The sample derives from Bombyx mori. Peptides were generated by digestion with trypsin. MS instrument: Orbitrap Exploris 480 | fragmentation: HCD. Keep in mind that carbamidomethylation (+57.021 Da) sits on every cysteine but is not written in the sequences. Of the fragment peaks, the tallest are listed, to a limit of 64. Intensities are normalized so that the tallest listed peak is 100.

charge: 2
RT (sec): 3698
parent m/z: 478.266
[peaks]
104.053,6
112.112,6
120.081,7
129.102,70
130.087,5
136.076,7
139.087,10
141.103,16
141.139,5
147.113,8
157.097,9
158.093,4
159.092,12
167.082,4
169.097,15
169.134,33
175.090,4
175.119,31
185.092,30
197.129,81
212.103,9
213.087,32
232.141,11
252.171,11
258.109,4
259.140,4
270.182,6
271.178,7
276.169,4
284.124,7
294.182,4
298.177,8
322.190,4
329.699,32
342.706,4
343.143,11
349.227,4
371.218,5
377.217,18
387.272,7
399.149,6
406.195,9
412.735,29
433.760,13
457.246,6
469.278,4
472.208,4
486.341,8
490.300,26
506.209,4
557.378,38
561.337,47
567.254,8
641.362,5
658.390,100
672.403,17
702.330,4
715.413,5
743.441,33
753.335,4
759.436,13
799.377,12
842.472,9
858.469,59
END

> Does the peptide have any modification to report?
Nope.

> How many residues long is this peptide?
9 residues in total.

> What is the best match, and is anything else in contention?
PDADAVVIR
ID confidence: 99%

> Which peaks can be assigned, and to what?
858.469 is y8 | 557.378 is y5 | 743.441 is y7 | 213.087 is b2 | 175.119 is y1 | 185.092 is a2 | 672.403 is y6 | 486.341 is y4 | 387.272 is y3 | 284.124 is b3 | 271.178 is y2-NH3 | 399.149 is b4 | 270.182 is AVV internal | 158.093 is y1-NH3 | 258.109 is ADA internal

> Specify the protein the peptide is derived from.
LCP18 (692371, O96052), residues 21 to 29.

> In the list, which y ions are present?
y1, y3, y4, y5, y6, y7 and y8.